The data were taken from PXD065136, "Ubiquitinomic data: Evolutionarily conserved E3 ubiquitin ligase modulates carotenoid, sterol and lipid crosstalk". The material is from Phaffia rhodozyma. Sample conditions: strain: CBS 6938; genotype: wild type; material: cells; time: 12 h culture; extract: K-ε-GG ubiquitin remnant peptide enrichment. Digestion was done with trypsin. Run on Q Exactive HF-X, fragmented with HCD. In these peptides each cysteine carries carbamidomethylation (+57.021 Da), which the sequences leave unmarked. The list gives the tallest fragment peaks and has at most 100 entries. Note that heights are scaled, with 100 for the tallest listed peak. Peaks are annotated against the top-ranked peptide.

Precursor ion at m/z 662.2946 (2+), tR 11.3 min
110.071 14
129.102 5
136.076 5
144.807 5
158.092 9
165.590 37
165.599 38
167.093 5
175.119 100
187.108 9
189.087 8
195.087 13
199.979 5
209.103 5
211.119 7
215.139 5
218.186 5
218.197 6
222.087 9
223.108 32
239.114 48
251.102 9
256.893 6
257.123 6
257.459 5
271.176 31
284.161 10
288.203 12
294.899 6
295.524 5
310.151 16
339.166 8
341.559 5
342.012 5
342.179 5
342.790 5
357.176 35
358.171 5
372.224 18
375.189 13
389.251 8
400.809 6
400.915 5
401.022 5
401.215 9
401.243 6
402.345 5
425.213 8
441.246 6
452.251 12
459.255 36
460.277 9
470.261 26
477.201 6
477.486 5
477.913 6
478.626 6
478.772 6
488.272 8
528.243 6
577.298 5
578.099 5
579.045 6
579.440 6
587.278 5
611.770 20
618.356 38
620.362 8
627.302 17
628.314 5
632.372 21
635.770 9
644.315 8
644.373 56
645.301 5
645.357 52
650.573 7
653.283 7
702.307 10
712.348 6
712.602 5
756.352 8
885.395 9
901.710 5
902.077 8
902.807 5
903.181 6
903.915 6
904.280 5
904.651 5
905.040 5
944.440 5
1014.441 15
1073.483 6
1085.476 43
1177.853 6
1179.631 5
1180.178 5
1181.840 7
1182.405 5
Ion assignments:
- y1+ +R, 175.119
- y3+ +PE, 401.215
- y6+ +EPE, 756.352
- y7+ +E, 885.395
- y8+ +E, 1014.441
- y9+ +A, 1085.476
- y10++ +H, 611.770
- b2+ +TH, 239.114
- b3+ +A, 310.151
- y1-NH3+, 158.092
- a2+, 211.119
- parent-H2O++, 653.283
- immonium H, 110.071
Likeliest peptide: THAEEEPEPER (prob. 99%)
Error: +0.6 ppm
Share of listed intensity explained: 25%
Protein match: CAF120 (A0A0F7SVV3)
Species: Phaffia rhodozyma
Precursor neutral mass: 1322.575 Da